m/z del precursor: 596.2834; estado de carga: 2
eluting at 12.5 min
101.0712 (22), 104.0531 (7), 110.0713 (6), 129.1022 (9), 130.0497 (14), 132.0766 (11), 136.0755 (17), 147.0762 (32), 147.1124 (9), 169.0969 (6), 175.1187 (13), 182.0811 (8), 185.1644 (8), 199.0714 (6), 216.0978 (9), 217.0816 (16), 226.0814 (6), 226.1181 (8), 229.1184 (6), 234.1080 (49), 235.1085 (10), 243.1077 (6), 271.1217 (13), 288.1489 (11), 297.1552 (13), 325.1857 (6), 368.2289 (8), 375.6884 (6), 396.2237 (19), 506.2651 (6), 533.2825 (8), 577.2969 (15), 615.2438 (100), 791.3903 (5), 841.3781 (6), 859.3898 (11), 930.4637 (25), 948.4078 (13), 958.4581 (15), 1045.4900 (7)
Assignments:
m/z 101.0712: imm Q
m/z 104.0531: imm M
m/z 130.0497: y1-NH3
m/z 147.0762: y1
m/z 216.0978: y2-H2O
m/z 217.0816: y2-NH3
m/z 234.1080: y2
m/z 235.1085: y2 13C
m/z 271.1217: b2-NH3
m/z 288.1489: b2
m/z 325.1857: int(PGVA)
m/z 841.3781: b8-H2O
m/z 859.3898: b8
m/z 930.4637: a9
m/z 958.4581: b9
m/z 1045.4900: b10
Possible sequences:
  MRPGVAC[Carbamidomethyl]SVSQ (confidence 90%)
Monoisotopic mass: 1190.5536 Da | Error: -1.1 ppm | Backbone bonds with an ion: 4 of 10 | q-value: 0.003 | Source protein: Large ribosomal subunit protein uL6 (RPL9, P32969) | Position in protein: 128-138 | Species: Homo sapiens | Specificity: one end was not made by the enzyme

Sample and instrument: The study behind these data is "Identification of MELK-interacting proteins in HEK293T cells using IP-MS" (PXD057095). The sample under study is from Homo sapiens. The sample: strain: HEK293T; material: cell lysate; extract: anti-FLAG immunoprecipitate, 3×FLAG peptide eluate; time: 48 h after transfection. The peptides come from proteins digested with trypsin. Fragmentation was carried out by HCD, with Q Exactive HF as the instrument.